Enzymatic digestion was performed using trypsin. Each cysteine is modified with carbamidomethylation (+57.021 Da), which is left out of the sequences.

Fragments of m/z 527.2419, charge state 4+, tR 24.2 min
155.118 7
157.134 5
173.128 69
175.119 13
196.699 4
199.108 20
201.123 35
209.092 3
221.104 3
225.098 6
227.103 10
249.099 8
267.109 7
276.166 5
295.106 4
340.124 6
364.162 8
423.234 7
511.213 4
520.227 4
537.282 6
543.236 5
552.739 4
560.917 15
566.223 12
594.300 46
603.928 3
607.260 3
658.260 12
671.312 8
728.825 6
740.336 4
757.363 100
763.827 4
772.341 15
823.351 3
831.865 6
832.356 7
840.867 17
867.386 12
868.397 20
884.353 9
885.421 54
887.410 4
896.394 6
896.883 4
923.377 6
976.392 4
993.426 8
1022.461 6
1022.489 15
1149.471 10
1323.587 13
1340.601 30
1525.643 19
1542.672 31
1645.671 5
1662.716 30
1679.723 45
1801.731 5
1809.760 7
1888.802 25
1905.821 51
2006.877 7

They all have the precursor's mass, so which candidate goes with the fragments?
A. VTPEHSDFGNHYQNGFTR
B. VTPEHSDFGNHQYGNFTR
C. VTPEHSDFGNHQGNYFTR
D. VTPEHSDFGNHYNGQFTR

Option B, VTPEHSDFGNHQYGNFTR. Count the b and y ions that match: 12 for A, 14 for B, 12 for C and 11 for D.

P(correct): 0.99
Peak labels: 173.128 (a2) | 175.119 (y1) | 199.108 (int TP) | 201.123 (b2) | 209.092 (int PE-H2O) | 225.098 (int HS) | 227.103 (int PE) | 249.099 (int EH-H2O) | 267.109 (int EH) | 276.166 (y2) | 340.124 (int HSD) | 364.162 (int PEH) | 423.234 (y3) | 537.282 (y4) | 566.223 (int PEHSD) | 594.300 (y5) | 740.336 (y6-NH3) | 757.363 (y6) | 868.397 (y7-NH3) | 885.421 (y7) | 1022.489 (y8) | 1323.587 (y11-NH3) | 1340.601 (y11) | 1525.643 (y13-NH3) | 1542.672 (y13) | 1662.716 (y14-NH3) | 1679.723 (y14) | 1888.802 (y16-NH3) | 1905.821 (y16) | 2006.877 (y17)